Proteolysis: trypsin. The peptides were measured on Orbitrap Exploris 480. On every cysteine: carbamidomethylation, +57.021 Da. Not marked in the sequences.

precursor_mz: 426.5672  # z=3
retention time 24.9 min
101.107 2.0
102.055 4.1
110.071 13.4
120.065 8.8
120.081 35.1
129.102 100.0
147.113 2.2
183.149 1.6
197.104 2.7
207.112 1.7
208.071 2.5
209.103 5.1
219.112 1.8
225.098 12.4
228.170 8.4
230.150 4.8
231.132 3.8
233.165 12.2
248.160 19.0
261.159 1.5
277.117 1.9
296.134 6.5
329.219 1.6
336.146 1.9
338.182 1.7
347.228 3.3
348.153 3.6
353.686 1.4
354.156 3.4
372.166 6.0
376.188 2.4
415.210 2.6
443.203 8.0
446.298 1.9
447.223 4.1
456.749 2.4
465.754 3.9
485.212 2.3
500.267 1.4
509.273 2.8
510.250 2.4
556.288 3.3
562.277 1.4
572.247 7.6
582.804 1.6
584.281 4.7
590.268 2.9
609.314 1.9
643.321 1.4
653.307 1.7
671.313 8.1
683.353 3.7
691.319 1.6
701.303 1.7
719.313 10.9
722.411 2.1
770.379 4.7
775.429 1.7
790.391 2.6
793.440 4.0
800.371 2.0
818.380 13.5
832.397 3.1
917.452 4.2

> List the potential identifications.
LFSHAFEVVKT - very strong, 99%

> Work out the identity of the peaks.
120.065 (y1+), 248.160 (y2+), 347.228 (y3+), 446.298 (y4+), 722.411 (y6+), 793.440 (y7+), 465.754 (y8++), 509.273 (y9++), 582.804 (y10++), 261.159 (b2+), 556.288 (b5+), 832.397 (b7+), 102.055 (y1-H2O+), 230.150 (y2-H2O+), 231.132 (y2-NH3+), 329.219 (y3-H2O+), 775.429 (y7-H2O+), 456.749 (y8-H2O++), 500.267 (y9-H2O++), 233.165 (a2+), 296.134 (int. SHA), 348.153 (int. AFE), 354.156 (int. FSH-H2O), 372.166 (int. FSH), 376.188 (int. FEV), 443.203 (int. FSHA), 447.223 (int. AFEV), 485.212 (int. HAFE), 101.107 (immonium K), 110.071 (immonium H), 120.081 (immonium F)

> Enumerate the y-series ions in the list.
y1, y2, y3, y4, y6, y7, y8, y9 and y10.

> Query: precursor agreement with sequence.
Calculated m/z: 426.5678; error: -1.4 ppm.

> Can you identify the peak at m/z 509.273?
m/z 509.273 is assigned as y9++, that is, the last 9 residues (SHAFEVVKT), charge 2+.

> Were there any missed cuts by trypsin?
The missed-cleavage count is 1, with no cut after K10.